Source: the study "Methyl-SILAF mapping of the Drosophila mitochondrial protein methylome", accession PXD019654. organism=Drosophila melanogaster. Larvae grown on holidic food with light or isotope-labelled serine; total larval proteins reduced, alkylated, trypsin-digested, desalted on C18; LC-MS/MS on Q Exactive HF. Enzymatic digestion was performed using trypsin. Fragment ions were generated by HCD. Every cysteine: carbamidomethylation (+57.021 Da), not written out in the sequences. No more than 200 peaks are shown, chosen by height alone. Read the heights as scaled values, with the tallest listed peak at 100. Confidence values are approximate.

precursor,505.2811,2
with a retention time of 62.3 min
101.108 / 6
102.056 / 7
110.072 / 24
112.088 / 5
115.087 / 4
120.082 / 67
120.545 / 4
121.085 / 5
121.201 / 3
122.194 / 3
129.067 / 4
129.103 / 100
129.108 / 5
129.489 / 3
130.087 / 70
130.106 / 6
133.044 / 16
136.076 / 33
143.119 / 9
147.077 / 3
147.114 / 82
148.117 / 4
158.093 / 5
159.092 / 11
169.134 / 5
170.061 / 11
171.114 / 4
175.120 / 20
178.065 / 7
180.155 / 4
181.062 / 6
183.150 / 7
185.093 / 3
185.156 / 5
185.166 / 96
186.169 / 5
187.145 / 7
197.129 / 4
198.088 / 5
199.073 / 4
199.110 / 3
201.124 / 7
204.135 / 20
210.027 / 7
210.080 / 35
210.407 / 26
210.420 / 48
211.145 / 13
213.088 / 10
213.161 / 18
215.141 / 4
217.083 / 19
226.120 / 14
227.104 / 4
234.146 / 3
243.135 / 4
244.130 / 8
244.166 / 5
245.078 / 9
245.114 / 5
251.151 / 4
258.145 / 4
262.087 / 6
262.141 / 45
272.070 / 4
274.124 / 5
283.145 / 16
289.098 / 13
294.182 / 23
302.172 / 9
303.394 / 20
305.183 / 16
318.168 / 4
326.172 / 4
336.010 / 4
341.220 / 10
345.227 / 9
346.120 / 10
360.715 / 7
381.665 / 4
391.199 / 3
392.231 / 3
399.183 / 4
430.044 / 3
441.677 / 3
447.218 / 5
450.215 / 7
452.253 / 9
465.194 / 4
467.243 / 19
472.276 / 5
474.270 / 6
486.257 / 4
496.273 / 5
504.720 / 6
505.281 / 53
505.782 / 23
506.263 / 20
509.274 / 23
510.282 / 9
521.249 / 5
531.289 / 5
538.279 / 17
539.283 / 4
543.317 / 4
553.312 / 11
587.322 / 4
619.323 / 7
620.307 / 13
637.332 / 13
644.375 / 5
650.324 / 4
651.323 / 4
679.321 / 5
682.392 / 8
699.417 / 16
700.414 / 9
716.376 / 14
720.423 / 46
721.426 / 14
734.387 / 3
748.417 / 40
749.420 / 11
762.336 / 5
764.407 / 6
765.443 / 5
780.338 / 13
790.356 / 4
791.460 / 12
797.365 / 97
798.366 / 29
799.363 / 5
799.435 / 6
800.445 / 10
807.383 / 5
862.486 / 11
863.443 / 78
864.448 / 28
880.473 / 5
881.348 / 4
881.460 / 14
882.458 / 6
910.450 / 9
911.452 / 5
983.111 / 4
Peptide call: FYRAPLDK
Confidence: high
PTMs: none; Error: +8.3 ppm; Matched intensity: 44%; Bond coverage: 7 of 7; Observed mass: 1008.548 Da
Peak identities: 101.108 [immonium K] | 112.088 [immonium R-NH3] | 120.082 [immonium F] | 121.085 [immonium F M+1] | 129.103 [y1-H2O+] | 130.087 [y1-NH3+] | 136.076 [immonium Y] | 147.114 [y1+] | 148.117 [y1+ M+1] | 244.130 [y2-H2O+] | 245.114 [y2-NH3+] | 262.141 [y2+] | 283.145 [a2+] | 318.168 [b5++] | 326.172 [PLD internal] | 450.215 [b3-NH3+] | 467.243 [b3+] | 472.276 [y4+] | 496.273 [p-H2O++] | 505.281 [p++] | 505.782 [p++ M+1] | 510.282 [a4+] | 521.249 [b4-NH3+] | 538.279 [b4+] | 539.283 [b4+ M+1] | 543.317 [y5+] | 682.392 [y6-NH3+] | 699.417 [y6+] | 700.414 [y6+ M+1] | 720.423 [a6+] | 721.426 [a6+ M+1] | 748.417 [b6+] | 749.420 [b6+ M+1] | 862.486 [y7+] | 863.443 [b7+] | 864.448 [b7+ M+1]